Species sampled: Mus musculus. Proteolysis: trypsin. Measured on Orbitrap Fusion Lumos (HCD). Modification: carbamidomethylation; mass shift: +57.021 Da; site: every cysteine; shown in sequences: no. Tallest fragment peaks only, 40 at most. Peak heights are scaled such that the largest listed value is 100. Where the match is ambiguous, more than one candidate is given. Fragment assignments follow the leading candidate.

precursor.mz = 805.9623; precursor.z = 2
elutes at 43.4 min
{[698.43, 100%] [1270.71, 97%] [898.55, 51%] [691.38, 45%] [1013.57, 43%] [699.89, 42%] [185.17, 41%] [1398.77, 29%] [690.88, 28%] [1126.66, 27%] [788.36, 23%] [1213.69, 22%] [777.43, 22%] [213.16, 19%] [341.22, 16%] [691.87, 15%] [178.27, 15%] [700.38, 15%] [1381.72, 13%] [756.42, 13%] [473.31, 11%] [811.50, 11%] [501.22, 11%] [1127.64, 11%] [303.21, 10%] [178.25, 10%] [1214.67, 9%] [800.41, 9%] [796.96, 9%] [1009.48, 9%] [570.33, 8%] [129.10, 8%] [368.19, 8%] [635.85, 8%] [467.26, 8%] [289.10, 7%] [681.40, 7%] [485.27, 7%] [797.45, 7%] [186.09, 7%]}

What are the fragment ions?
y1-H2O (129.10) | a2 (185.17) | QG internal (186.09) | b2 (213.16) | y2 (303.21) | b3 (341.22) | b5-H2O (467.26) | y4 (473.31) | b5 (485.27) | y12++ (635.85) | y6-NH3 (681.40) | y13-H2O++ (690.88) | y13-NH3++ (691.38) | y6 (698.43) | y13++ (699.89) | y14++ (756.42) | parent-H2O++ (796.96) | parent-NH3++ (797.45) | b8 (800.41) | y7 (811.50) | y8 (898.55) | y9 (1013.57) | y10 (1126.66) | y11 (1213.69) | y12 (1270.71) | y13-NH3 (1381.72) | y13 (1398.77)

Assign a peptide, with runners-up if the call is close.
VIQGSLDSLPQAVRK [0.99]

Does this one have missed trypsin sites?
Yes, 1: after R14.

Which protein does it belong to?
Phosphoenolpyruvate carboxykinase, cytosolic [GTP] (Pck1, Q9Z2V4), residues 15 to 29.

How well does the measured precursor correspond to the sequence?
The computed m/z is 805.9649; the error is therefore -3.2 ppm.

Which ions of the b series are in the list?
b2, b3, b5 and b8.